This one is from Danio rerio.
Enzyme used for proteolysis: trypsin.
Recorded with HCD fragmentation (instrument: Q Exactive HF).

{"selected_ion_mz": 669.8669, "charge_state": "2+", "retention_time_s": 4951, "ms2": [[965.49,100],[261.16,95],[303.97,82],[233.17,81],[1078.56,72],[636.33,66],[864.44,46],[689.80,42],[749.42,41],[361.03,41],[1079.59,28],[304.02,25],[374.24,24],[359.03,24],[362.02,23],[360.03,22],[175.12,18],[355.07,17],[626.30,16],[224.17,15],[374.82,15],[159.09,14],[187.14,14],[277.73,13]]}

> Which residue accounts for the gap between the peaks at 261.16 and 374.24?
Gap 113.08: leucine or isoleucine (L/I), residue mass 113.08.

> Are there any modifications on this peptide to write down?
No.

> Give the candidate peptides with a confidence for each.
LFLTDISSSSLR
Estimated confidence: 0.99
Close rivals: nothing close

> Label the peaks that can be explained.
y1 = 175.12, y6 = 636.33, y7 = 749.42, y8 = 864.44, y9 = 965.49, b2 = 261.16, b3 = 374.24, a2 = 233.17

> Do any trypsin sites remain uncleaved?
There are none.